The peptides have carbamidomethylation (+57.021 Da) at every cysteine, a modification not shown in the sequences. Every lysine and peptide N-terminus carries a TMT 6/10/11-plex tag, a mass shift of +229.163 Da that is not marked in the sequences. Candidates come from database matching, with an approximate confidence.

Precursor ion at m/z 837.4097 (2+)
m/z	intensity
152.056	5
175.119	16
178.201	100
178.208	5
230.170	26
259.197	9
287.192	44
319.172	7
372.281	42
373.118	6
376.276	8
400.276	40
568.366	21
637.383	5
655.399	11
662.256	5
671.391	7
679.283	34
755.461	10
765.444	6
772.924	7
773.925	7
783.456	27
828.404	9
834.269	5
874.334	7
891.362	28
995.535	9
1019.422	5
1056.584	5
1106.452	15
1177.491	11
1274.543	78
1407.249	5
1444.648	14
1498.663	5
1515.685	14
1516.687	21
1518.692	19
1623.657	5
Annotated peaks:
y1+ +R 175.119
y5+ 679.283
y7+ +PD 891.362
y8+ +Q 1019.422
y9+ +S 1106.452
y10+ +A 1177.491
y11+ +P 1274.543
b1+ +G 287.192
b2+ +L 400.276
b4+ +PA 568.366
b5+ +S 655.399
b6+ +Q 783.456
b8+ +PD 995.535
y5-NH3+ 662.256
y7-NH3+ 874.334
b5-H2O+ 637.383
b6-H2O+ 765.444
a1+ 259.197
a2+ 372.281
a6+ 755.461
precursor-H2O++ 828.404
int PDC 373.118
tag ion 230.170
Suggested sequence: GLPASQPDCSQER, 99%
Modifications: only the fixed ones
Calculated mass: 1672.8042 Da
Precursor mass error: +0.4 ppm
Intensity explained: 66%
Backbone bonds with an ion: 8 of 12
Neutral mass: 1672.805 Da

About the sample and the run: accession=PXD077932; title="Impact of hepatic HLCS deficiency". The sample comes from Mus musculus. Recorded for this sample: run type: fraction series; material: liver; genotype: Hlcs floxed; time: 24 h fasted; tmt mix: eGFP-injected control and iCre-injected Hlcs liver knockout; fraction: 23. The digestion used trypsin. MS/MS on Orbitrap Fusion Lumos, fragmentation by HCD.